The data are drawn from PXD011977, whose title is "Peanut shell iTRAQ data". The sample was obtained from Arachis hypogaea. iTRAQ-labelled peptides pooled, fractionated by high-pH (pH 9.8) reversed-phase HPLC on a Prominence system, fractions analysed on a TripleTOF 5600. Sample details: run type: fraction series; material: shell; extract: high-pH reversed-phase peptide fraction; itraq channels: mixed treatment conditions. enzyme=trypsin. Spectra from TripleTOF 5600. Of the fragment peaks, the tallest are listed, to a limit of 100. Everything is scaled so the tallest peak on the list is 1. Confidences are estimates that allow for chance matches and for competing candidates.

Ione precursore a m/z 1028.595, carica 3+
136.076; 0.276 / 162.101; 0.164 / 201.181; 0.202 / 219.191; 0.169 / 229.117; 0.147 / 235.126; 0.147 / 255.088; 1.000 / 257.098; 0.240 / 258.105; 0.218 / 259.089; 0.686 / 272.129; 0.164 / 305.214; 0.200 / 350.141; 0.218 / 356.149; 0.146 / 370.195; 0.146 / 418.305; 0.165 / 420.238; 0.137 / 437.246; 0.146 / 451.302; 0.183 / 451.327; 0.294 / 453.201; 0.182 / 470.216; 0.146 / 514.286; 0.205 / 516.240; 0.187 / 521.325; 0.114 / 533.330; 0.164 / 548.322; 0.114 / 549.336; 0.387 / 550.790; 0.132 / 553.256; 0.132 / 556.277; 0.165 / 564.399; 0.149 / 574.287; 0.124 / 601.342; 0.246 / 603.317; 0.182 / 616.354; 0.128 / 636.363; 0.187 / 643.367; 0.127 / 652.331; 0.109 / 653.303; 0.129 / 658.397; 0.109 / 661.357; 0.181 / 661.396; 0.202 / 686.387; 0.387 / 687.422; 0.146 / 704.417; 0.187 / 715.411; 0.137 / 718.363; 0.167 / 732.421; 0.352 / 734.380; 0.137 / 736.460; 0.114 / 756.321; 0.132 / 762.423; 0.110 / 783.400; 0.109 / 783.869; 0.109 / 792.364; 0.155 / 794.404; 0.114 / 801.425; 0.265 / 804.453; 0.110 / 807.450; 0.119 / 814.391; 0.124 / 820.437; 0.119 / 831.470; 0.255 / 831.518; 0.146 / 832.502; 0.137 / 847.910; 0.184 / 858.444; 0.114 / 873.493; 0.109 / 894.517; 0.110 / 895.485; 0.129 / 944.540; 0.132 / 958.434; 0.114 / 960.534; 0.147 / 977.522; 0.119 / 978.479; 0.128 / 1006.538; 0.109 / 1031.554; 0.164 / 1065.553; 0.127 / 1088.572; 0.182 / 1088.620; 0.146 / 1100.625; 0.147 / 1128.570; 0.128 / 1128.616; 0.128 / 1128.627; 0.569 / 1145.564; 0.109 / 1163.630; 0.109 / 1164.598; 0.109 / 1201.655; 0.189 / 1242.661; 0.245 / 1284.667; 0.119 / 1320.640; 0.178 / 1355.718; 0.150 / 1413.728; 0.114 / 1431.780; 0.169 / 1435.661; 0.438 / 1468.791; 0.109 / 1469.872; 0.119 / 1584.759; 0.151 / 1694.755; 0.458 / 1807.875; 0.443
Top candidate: [+304.2054]-LDQAVEQLTEAILLNPHSAILYATR (prob. 90%)
PTMs: an iTRAQ 8-plex tag on the N-terminus; Monoisotopic mass: 3082.6970 Da; Share of listed intensity explained: 15%; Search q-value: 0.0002; Observed mass: 3082.763 Da
Ion assignments: 894.517 = y8 | 1031.554 = y9 | 1128.616 = y10 | 1242.661 = y11 | 1355.718 = y12 | 533.330 = b2 | 732.421 = b4 | 960.534 = b6 | 1088.572 = b7 | 1201.655 = b8 | 1431.780 = b10 | 643.367 = b3-H2O | 1413.728 = b10-H2O | 136.076 = imm(Y) | 305.214 = intact tag